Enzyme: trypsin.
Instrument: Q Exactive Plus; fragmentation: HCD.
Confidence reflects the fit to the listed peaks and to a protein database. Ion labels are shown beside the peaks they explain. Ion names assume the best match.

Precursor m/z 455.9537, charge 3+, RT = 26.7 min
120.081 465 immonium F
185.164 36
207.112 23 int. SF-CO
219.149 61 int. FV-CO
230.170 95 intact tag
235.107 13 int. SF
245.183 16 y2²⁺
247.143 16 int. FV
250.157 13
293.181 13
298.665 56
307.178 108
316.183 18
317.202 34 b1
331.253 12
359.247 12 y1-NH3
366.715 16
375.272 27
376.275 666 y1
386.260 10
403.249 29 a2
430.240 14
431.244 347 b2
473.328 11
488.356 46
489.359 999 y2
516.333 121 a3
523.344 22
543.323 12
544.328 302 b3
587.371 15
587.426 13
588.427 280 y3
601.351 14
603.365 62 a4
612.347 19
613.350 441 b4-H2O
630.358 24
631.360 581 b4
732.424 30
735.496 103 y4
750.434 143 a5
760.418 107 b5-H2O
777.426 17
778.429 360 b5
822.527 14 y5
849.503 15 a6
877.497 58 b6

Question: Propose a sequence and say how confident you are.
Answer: [TMT6plex]-SNLSFVLK[TMT6plex] (prob. 99%)

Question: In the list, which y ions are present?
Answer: y1, y2, y3, y4 and y5.

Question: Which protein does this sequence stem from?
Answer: L-arabinitol 4-dehydrogenase (CTHT_0073860, G0SHY8, Chaetomium thermophilum), residues 6 to 13.

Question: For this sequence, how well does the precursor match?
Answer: m/z calculated: 455.9551. Resulting error: -3.0 ppm.